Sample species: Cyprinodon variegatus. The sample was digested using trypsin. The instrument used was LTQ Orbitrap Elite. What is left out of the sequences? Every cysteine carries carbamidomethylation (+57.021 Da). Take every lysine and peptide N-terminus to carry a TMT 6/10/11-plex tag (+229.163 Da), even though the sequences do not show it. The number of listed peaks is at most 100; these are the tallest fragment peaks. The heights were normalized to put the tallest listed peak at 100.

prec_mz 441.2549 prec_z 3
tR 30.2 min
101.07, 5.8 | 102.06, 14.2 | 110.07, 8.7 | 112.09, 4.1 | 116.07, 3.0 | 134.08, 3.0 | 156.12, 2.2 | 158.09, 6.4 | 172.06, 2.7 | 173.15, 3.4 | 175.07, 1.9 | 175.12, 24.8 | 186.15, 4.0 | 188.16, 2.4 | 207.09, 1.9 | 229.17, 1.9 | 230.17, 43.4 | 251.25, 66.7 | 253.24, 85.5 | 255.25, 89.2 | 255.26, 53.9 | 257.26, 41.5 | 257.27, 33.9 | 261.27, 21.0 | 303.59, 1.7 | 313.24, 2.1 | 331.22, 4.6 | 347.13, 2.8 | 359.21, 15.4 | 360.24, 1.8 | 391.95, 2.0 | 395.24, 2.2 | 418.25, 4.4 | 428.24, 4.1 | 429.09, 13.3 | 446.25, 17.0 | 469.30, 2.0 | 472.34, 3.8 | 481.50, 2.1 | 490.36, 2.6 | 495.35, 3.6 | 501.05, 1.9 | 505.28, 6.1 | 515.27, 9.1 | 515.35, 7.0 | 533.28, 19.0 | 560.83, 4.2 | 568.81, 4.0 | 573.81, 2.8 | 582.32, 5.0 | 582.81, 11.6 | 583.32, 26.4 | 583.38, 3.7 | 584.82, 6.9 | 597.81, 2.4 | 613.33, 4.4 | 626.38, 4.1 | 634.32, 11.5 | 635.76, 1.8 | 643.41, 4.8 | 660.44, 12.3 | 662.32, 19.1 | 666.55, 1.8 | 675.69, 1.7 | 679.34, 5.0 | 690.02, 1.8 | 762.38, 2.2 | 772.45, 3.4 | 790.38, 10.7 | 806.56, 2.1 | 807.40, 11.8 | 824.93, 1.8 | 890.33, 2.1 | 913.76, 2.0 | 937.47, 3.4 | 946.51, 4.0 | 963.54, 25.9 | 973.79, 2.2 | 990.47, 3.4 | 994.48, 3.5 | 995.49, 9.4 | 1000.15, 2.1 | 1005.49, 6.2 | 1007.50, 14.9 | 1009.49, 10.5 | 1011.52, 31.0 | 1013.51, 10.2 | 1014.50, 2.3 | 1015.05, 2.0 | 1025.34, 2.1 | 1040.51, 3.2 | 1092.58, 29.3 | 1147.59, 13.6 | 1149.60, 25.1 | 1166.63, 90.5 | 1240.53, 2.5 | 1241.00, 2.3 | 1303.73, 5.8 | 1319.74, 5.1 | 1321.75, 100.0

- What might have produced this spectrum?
  ESSEQKR (confidence 99%)

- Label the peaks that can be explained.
    175.12 y1
  660.44 y3
  395.24 y4^2+
  963.54 y6
  359.21 b1
  446.25 b2
  533.28 b3
  662.32 b4
  790.38 b5
  158.09 y1-NH3
  515.35 y2-NH3
  643.41 y3-NH3
  772.45 y4-NH3
  428.24 b2-H2O
  515.27 b3-H2O
  331.22 a1
  418.25 a2
  505.28 a3
  634.32 a4
  762.38 a5
  1321.75 prec
  101.07 immonium Q
  102.06 immonium E
  112.09 immonium R-NH3
  230.17 whole tag